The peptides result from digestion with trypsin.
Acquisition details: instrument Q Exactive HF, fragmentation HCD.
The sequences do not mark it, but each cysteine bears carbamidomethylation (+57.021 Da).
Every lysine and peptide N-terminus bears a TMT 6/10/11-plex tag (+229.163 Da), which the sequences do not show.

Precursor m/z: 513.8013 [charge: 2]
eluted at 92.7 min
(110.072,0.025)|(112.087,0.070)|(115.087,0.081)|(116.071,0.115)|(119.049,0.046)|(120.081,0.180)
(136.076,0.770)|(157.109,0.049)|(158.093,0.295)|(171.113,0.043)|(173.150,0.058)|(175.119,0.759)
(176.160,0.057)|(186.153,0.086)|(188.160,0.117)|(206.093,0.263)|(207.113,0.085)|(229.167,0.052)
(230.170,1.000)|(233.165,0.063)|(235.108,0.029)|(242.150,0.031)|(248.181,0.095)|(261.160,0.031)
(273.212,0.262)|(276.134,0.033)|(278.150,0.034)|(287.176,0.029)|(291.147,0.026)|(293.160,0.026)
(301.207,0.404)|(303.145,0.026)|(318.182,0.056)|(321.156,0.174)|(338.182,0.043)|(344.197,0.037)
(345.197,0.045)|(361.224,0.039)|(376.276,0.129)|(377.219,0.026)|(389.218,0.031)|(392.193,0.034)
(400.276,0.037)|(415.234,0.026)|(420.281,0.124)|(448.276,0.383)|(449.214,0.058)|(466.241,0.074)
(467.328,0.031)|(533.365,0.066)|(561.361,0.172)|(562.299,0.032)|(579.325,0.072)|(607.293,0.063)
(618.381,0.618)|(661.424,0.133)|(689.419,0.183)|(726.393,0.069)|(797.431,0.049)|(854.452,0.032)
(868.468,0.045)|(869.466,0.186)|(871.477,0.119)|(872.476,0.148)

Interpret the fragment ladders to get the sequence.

Precursor record: m/z 513.8013 | charge 2+ | neutral mass 1025.588 Da.

y ladder, read from the C-terminal end, beginning with water plus a proton (19.018):
y1 175.119: +156.101 = R
y2 338.182: +163.063 = Y
y? 466.241: +128.059 = possibly Q, or A + G (order not shown)
y? 579.325: +113.084 = L/I
y? 726.393: +147.068 = F
Last y ion to whole peptide (MH+): 300.20 = A with the terminal +229.16

b-ion series, N-terminus onward, starting at 1.007 (a proton):
b1 301.207: +300.200 = A with the terminal +229.16
b2 448.276: +147.069 = F
b3 561.361: +113.085 = L/I
b4 618.381: +57.020 = G
b5 689.419: +71.038 = A
MH+ minus water minus the last b ion: 319.17 = possibly R + Y (order not shown)

It matches AFLGAYR, which is 1025.586 Da by calculation. The mass differences alone cannot distinguish L from I.

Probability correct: 0.99
Explained peaks: {"230.170": "intact tag", "136.076": "Imm-Y", "175.119": "y1+", "618.381": "b4+", "301.207": "b1+", "448.276": "b2+", "158.093": "y1-NH3+", "273.212": "a1+", "689.419": "b5+", "120.081": "Imm-F", "321.156": "y2-NH3+", "561.361": "b3+", "661.424": "a5+", "420.281": "a2+", "207.113": "internal-AY-CO", "466.241": "y4+", "579.325": "y5+", "112.087": "Imm-R-NH3", "726.393": "y6+", "533.365": "a3+", "233.165": "internal-FL-CO", "449.214": "y4-NH3+", "318.182": "internal-FLG", "157.109": "y1-H2O+", "171.113": "internal-LG", "338.182": "y2+", "392.193": "y3-NH3+", "562.299": "y5-NH3+", "261.160": "internal-FL", "242.150": "internal-LGA", "389.218": "internal-FLGA", "235.108": "internal-AY"}